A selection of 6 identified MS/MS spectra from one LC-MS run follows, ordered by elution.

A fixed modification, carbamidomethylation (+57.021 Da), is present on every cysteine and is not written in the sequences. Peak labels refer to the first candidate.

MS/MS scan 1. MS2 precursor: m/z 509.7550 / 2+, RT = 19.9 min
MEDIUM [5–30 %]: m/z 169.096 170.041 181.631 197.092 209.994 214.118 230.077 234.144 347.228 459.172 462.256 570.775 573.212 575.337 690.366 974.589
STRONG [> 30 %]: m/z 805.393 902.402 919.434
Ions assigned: 197.09: b2-NH3+ | 214.12: b2+ | 230.08: int ND | 234.14: y2+ | 347.23: y3+ | 459.17: int DDLD | 462.26: y4+ | 575.34: y5+ | 690.37: y6+ | 805.39: y7+ | 902.40: y8-NH3+ | 919.43: y8+
Putative peptide: VNDDLDISK - firm
PTMs: none
Explained intensity: 84%
Protein's organism: Saccharomyces cerevisiae

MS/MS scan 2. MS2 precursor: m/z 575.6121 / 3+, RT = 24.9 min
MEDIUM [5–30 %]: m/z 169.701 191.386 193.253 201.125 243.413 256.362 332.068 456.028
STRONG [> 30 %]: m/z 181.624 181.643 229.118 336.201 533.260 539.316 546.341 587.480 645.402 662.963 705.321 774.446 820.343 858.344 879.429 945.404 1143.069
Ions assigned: 336.20: b3+ | 533.26: y4+ | 546.34: b5+ | 645.40: b6+ | 705.32: y6+ | 774.45: b7+ | 820.34: y7+
Putative peptide: VVHPIVEMDGDEQTR - firm
PTMs: none
Explained intensity: 36%
Protein's organism: Saccharomyces cerevisiae

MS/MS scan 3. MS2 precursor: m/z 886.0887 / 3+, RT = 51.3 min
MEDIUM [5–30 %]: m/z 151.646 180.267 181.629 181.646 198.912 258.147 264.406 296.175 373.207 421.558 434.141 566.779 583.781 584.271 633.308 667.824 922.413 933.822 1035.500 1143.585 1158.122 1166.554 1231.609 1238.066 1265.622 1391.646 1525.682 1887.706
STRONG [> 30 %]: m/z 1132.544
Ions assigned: 258.15: y2-H2O+ | 373.21: y3+ | 566.78: y10++ | 583.78: b11++ | 633.31: b12++ | 922.41: y8+ | 1035.50: y9+ | 1132.54: y10+ | 1166.55: b11+ | 1231.61: y11+ | 1265.62: b12+ | 1391.65: y12+
Putative peptide: APFCIHPATGNVCVPIDESFAPEK - good
PTMs: only the fixed ones
Explained intensity: 54%
Protein's organism: Saccharomyces cerevisiae

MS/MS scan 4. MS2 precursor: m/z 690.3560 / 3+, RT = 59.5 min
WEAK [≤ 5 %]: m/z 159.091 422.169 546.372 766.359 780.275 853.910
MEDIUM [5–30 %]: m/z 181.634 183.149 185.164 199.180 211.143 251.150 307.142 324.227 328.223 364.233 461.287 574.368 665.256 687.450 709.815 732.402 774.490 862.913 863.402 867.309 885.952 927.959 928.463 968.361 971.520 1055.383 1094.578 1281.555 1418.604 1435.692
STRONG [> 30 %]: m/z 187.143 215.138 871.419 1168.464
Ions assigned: 183.15: int IP-CO | 187.14: a2+ | 211.14: int IP | 215.14: b2+ | 251.15: int IH | 307.14: y2+ | 324.23: int LIP | 328.22: b3+ | 364.23: int LIH | 422.17: y3+ | 461.29: int PLIH | 574.37: int PLIHL | 665.26: y5+ | 687.45: int PLIHLL | 709.82: y12++ | 766.36: y13++ | 780.28: y6+ | 862.91: y15-NH3++ | 867.31: y7+ | 871.42: y15++ | 927.96: y16++ | 928.46: y16++ iso1 | 968.36: y8+ | 1055.38: y9+ | 1168.46: y10+ | 1281.56: y11+ | 1418.60: y12+
Putative peptide: TLIPLIHLLSTSDNEDCK - firm
PTMs: only the fixed ones
Explained intensity: 85%
Protein's organism: Saccharomyces cerevisiae

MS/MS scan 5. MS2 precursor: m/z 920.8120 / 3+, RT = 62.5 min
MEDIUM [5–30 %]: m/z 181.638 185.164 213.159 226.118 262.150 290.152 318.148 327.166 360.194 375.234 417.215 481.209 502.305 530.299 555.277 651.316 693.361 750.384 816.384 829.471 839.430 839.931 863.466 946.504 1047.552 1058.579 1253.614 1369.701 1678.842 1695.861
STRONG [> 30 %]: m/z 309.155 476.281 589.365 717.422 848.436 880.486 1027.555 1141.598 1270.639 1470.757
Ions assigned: 185.16: a2+ | 213.16: b2+ | 226.12: int PQ | 262.15: y2+ | 309.16: int TPQ-H2O | 318.15: int M[Oxidation]GL | 327.17: int TPQ | 360.19: b3+ | 375.23: y3+ | 417.22: b4+ | 476.28: y4+ | 481.21: int M[Oxidation]GLY | 502.31: a5+ | 530.30: b5+ | 555.28: int PQTVE | 589.37: y5+ | 693.36: b6+ | 717.42: y6+ | 750.38: b7+ | 839.43: y14-H2O++ | 839.93: y14-H2O++ iso1 | 848.44: y14++ | 863.47: b8+ | 880.49: y7+ | 946.50: b9-H2O+ | 1027.56: y8+ | 1047.55: b10-H2O+ | 1141.60: y9+ | 1253.61: y10-NH3+ | 1270.64: y10+ | 1369.70: y11+ | 1470.76: y12+ | 1678.84: y14-NH3+ | 1695.86: y14+
Putative peptide: IVM[Oxidation]GLYGLTTPQTVENFYQLTISR - firm
PTMs: oxidation on M3
Explained intensity: 92%
Protein's organism: Saccharomyces cerevisiae

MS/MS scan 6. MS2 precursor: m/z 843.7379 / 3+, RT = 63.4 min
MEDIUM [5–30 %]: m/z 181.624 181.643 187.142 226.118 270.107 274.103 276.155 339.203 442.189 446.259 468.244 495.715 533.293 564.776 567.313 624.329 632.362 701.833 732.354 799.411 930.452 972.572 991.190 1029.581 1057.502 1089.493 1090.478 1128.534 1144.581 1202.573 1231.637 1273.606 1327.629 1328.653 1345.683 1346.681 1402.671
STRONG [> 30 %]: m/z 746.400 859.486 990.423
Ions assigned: 274.10: b3+ | 495.72: y8++ | 799.41: b8+ | 990.42: y8+ | 1057.50: b10+ | 1089.49: y9+ | 1128.53: b11+ | 1202.57: y10+ | 1273.61: y11+ | 1327.63: b13+
Putative peptide: SGELADLLEEAQALVPEEEEETK - good
PTMs: none
Explained intensity: 31%
Protein's organism: Saccharomyces cerevisiae

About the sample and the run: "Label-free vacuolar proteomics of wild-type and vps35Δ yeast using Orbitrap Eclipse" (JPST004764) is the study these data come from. organism=Saccharomyces cerevisiae. The sample: strain: BY4741; material: isolated vacuoles; genotype: vps35 deletion; time: stationary phase. Proteins were cut into peptides with trypsin. Measured on Orbitrap Eclipse (HCD).